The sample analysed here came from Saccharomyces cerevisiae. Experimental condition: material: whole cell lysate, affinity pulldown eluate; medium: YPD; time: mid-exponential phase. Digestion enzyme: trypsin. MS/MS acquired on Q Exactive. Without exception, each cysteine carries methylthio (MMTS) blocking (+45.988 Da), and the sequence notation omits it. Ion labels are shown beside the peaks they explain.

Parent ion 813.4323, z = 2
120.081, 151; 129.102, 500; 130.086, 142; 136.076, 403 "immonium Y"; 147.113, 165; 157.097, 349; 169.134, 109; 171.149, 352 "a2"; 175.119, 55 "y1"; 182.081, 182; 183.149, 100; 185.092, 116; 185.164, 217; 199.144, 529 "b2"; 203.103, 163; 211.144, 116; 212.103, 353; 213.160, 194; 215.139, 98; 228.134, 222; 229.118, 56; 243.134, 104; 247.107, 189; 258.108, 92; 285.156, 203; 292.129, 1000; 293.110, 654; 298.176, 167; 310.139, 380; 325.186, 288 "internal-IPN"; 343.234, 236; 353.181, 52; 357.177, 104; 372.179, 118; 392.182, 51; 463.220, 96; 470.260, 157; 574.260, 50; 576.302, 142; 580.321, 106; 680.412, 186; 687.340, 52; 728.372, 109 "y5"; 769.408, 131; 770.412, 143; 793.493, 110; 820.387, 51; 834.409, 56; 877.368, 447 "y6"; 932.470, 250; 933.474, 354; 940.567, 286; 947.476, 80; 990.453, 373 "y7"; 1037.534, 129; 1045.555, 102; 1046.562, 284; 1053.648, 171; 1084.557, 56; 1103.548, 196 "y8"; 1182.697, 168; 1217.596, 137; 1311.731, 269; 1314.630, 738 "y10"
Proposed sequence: VVIPNLLCYYNLR (99%)
Modifications: only the fixed ones | Chemical formula: C75H120N18O18S2 | Theoretical neutral mass: 1624.8469 Da | Error: +1.9 ppm | Share of listed intensity explained: 26% | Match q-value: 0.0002